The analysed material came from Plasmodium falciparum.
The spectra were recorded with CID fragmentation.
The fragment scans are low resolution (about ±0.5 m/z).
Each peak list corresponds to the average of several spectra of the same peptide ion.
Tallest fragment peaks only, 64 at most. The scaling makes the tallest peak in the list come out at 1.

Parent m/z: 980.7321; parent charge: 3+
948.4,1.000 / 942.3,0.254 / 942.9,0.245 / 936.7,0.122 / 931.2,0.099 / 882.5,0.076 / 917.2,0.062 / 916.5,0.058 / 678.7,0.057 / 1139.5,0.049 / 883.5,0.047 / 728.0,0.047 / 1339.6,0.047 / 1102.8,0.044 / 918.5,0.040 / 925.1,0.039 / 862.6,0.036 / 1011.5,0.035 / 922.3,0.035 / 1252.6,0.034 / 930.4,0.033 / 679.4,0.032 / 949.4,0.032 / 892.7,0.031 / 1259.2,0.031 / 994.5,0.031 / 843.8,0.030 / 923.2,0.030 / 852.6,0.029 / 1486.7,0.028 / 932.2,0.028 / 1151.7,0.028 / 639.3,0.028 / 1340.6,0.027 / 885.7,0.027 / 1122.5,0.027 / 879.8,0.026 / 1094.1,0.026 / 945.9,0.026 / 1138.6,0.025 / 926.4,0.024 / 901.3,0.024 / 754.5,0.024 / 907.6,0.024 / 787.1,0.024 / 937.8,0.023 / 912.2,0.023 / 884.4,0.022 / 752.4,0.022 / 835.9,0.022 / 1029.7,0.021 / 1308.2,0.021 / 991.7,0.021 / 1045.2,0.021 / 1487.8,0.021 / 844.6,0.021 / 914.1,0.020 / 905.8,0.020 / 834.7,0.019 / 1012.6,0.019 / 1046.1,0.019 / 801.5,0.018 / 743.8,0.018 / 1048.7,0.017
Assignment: STHS[Phospho]HQSDHQNDFSLQQEDNNYTK - 65%; or S[Phospho]THSHQSDHQNDFSLQQEDNNYTK - 15%; or ST[Phospho]HSHQSDHQNDFSLQQEDNNYTK - 10%; or STHSHQS[Phospho]DHQNDFSLQQEDNNYTK - 5%
Fragment assignments (top candidate): {"parent-98(3+)": 948.4, "b8-18": 942.3, "b16-98(2+)": 916.5, "b12-98(2+)": 678.7, "y9": 1139.5, "y8": 1011.5, "y10": 1252.6, "y21-98(2+)": 1259.2, "y8-17": 994.5, "b15-98(2+)": 852.6, "y12": 1486.7, "y5": 639.3, "y9-17": 1122.5, "b18(2+)": 1094.1, "y6": 754.5, "b13-98(2+)": 752.4, "y21(2+)": 1308.2, "b18-98(2+)": 1045.2, "y12 M+1": 1487.8, "y8 M+1": 1012.6}